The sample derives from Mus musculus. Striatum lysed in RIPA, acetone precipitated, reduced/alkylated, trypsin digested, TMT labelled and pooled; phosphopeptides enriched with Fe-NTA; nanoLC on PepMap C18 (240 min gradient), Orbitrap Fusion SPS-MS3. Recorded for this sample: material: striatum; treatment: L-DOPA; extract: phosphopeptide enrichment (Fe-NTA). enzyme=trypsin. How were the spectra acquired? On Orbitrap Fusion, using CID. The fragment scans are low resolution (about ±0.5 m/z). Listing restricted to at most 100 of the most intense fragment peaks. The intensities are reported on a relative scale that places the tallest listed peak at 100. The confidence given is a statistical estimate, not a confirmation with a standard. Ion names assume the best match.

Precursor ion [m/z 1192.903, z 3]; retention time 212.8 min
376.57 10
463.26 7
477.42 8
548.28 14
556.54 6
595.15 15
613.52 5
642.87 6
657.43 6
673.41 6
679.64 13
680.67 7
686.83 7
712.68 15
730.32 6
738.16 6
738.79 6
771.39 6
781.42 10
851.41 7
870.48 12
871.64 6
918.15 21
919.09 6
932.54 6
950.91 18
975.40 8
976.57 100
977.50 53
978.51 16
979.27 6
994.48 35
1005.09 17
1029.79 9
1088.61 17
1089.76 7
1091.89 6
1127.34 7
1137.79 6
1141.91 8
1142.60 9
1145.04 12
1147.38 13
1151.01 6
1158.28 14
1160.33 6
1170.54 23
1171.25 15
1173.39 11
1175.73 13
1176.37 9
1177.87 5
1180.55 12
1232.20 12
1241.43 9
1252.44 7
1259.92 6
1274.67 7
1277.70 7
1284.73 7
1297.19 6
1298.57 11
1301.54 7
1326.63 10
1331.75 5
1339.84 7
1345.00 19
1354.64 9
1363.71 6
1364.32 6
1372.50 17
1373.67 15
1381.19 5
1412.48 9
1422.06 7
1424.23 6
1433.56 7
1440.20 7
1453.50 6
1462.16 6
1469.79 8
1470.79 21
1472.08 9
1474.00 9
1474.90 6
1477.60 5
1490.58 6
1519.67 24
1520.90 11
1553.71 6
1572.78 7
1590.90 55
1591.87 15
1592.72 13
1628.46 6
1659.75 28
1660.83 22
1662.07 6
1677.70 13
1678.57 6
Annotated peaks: [(976.57, "y7"), (1590.90, "b11"), (977.50, "y7+i"), (994.48, "y17^2"), (1659.75, "b12-18"), (1519.67, "b10"), (1660.83, "b12-18+i"), (1345.00, "y11"), (950.91, "y16^2"), (1088.61, "b7-98"), (1372.50, "b9"), (1373.67, "b9+i"), (1591.87, "b11+i"), (595.15, "y9^2"), (548.28, "y3"), (679.64, "y4"), (1677.70, "b12"), (1326.63, "y23^2 or y11-18"), (1029.79, "y18^2"), (1354.64, "b9-18"), (1474.00, "y12"), (477.42, "y2"), (975.40, "b6-98"), (680.67, "y4+i"), (1274.67, "b9-98"), (1089.76, "b7-98+i"), (851.41, "y14^2"), (1301.54, "b8"), (1678.57, "b12+i"), (1474.90, "y12+i")]
Peptide: (+229.16)-WNS(+79.97)NDFIDAFASPTEVEGVPDPTVMATK(+229.16)
P(correct): 99%
Formula: C151[13C]8H241N34[15N]2O53PS
Calculated mass: 3575.6937 Da
Protein match: Membrane-associated phosphatidylinositol transfer protein 1 (Pitpnm1, O35954)
Observed mass: 3575.687 Da